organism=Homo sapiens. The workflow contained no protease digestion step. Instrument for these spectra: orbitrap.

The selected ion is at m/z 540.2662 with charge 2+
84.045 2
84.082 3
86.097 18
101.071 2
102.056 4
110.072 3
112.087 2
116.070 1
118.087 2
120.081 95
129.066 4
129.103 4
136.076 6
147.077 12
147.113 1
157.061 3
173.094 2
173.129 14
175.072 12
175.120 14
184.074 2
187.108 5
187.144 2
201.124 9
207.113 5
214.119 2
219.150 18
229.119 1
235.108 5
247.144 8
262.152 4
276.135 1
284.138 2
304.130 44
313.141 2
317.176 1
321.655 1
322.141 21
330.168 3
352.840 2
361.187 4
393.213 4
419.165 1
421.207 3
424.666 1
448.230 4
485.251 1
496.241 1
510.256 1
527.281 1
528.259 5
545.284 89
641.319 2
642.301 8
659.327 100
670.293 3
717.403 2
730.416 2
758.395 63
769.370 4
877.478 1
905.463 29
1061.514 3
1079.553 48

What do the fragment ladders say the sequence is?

The precursor at m/z 540.2662, charge 2+, has a neutral mass of 1078.518 Da.

Here is the y series, read from the C-terminus and starting from water plus a proton (19.018):
y1 175.120: +156.102 = R
y2 262.152: +87.032 = S
y3 448.230: +186.078 = W
y4 545.284: +97.054 = P
y5 659.327: +114.043 = N
y6 758.395: +99.068 = V
y7 905.463: +147.068 = F
MH+ exceeds the last y ion by 174.06, corresponding to tentatively A + C, or S + S, order unknown

The b ladder begins at 1.007 (a proton) and is read from the N-terminus:
b2 175.072: +174.065 = tentatively A + C, or S + S, order unknown
b3 322.141: +147.069 = F
b4 421.207: +99.066 = V

Putting the steps together: (174.065 Da)FVNPWSR. This is not a full sequence.

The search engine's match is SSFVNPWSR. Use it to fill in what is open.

SS weighs 174.064, for the gap of 174.065.
Total: 1078.520 Da calculated, 1078.518 Da from the precursor.

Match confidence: 99%
Fragment assignments:
112.09	imm. R-NH3
120.08	imm. F
147.08	a2
157.06	b2-H2O
175.07	b2
175.12	y1
207.11	internal SF-CO
214.12	internal VN
219.15	internal FV-CO
235.11	internal SF
247.14	internal FV
262.15	y2
284.14	internal PW
304.13	b3-H2O
321.66	y5-NH3^2
322.14	b3
330.17	y5^2
361.19	internal FVN
393.21	a4
421.21	b4
448.23	y3
528.26	y4-NH3
545.28	y4
641.32	y5-H2O
642.30	y5-NH3
659.33	y5
758.40	y6
905.46	y7